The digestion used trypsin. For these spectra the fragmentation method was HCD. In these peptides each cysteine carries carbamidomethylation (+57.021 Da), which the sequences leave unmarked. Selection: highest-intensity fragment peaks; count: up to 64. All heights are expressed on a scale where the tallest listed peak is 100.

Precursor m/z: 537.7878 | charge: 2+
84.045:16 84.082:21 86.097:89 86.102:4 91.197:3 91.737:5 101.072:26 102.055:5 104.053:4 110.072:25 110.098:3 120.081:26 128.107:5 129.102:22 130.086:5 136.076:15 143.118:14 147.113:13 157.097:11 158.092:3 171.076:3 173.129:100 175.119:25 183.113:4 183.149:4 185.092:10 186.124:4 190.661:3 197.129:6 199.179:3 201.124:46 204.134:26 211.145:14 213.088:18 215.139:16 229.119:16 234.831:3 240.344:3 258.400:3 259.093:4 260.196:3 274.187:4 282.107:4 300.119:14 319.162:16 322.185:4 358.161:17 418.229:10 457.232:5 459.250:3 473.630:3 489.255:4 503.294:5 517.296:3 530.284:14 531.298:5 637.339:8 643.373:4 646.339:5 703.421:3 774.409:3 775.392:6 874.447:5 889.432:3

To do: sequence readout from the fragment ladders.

Converting the precursor at m/z 537.7878 (2+) to neutral mass gives 1073.561 Da.

Reading the y ions from the C-terminus, with water plus a proton (19.018) as the start:
y1 147.113: +128.095 = K
y2 204.134: +57.021 = G
y3 319.162: +115.028 = D
y4 418.229: +99.067 = V
y5 517.296: +99.067 = V
y6 646.339: +129.043 = E
y7 775.392: +129.053 = tentatively E
y8 874.447: +99.055 = V
Interval from the last y ion to the full peptide (MH+): 200.12 = a gap (could be L/I + S, or T + V, in either order)

Combined: (200.12 Da)V(129.053 Da)EVVDGK. These steps give only the mass of each gap.

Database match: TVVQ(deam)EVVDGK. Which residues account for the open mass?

200.12: TV, 200.116 by calculation
129.053: Q(deam), 129.043 by calculation
Calculated mass 1073.560 Da; observed 1073.561 Da.

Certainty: 0.99
Peak labels: 84.045 (E-H2O immonium); 84.082 (K-NH3 immonium); 102.055 (E immonium); 129.102 (y1-H2O); 130.086 (y1-NH3); 147.113 (y1); 173.129 (a2); 183.113 (b2-H2O); 186.124 (y2-H2O); 201.124 (b2); 204.134 (y2); 319.162 (y3); 358.161 (VQ(deam)E internal); 418.229 (y4); 457.232 (VVQ(deam)E internal); 517.296 (y5); 646.339 (y6); 775.392 (y7); 874.447 (y8)